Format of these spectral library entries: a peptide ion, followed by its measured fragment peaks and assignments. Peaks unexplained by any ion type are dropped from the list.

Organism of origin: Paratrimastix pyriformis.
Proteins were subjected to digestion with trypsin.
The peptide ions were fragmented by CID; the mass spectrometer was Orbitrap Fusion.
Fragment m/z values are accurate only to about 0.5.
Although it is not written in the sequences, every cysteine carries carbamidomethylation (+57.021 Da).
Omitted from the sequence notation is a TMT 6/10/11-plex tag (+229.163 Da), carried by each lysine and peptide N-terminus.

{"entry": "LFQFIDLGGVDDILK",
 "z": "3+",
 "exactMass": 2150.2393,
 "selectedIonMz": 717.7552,
 "peaks": {"888.99": [1000, "b_14++"], "376.29": [501, "y_1+"], "660.57": [440, "b_10++"], "489.34": [437, "y_2+"], "610.95": [95, "b_9++"], "377.34": [53, "y_1+ M+1"], "700.44": [48, "y_4-NH3+"], "993.62": [35, "b_6+"], "708.87": [35, "b_11-H2O++"]}}
Reliability: secure

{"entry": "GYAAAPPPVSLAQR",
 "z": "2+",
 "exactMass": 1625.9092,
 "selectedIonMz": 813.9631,
 "peaks": {"964.61": [1000, "y_9+"], "663.27": [742, "b_5+"], "592.30": [414, "b_4+"], "1035.71": [203, "y_10+"], "521.32": [192, "b_3+"], "1106.75": [143, "y_11+"], "804.95": [114, "precursor-H2O++"], "1177.79": [107, "y_12+"], "450.21": [101, "b_2+"], "867.42": [78, "y_8+"], "635.36": [72, "a_5+"], "760.54": [62, "b_6+"], "422.27": [53, "a_2+"], "493.32": [45, "a_3+"], "664.36": [40, "b_5+ M+1"], "1340.79": [39, "y_13+"], "287.29": [38, "b_1+"], "947.50": [37, "y_9-NH3+"], "742.41": [28, "b_6-H2O+"]}}
Reliability: secure

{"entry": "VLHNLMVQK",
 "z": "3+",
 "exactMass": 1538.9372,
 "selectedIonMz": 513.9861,
 "peaks": {"403.91": [1000, "b_5++"], "469.40": [611, "b_6++"], "504.33": [422, "y_2+"], "347.35": [408, "b_4++"], "603.37": [309, "y_3+"], "734.36": [213, "y_4+"], "376.34": [148, "y_1+"], "582.92": [116, "b_8++"], "508.21": [73, "precursor-H2O+++"], "505.43": [66, "y_2+ M+1"], "604.41": [62, "y_3+ M+1"], "579.31": [52, "b_3+"], "290.33": [42, "b_3++"], "487.29": [31, "y_2-NH3+"], "806.65": [26, "b_5+"], "302.31": [24, "y_3++"], "693.38": [23, "b_4+"], "519.00": [21, "b_7++"], "442.35": [20, "b_2+"], "937.54": [17, "b_6+"], "377.33": [14, "y_1+ M+1"]}}
Reliability: secure

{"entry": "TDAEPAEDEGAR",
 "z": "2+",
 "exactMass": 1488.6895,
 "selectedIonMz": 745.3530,
 "peaks": {"1058.56": [1000, "b_8+"], "646.22": [995, "b_4+"], "844.37": [706, "y_8+"], "446.27": [609, "b_2+"], "1044.50": [595, "y_10+"], "432.22": [468, "y_4+"], "736.34": [361, "precursor-H2O++"], "1187.51": [277, "b_9+"], "303.22": [266, "y_3+ or a_1+"], "547.22": [208, "y_5+"], "943.46": [201, "b_7+"], "571.28": [124, "y_11-H2O++"], "331.26": [86, "b_1+"], "1159.57": [82, "y_11+"], "517.30": [78, "b_3+"], "814.40": [69, "b_6+"], "647.36": [68, "b_4+ M+1"], "1045.53": [67, "y_10+ M+1"], "1244.71": [65, "b_10+"], "1315.77": [61, "b_11+"]}}
Reliability: secure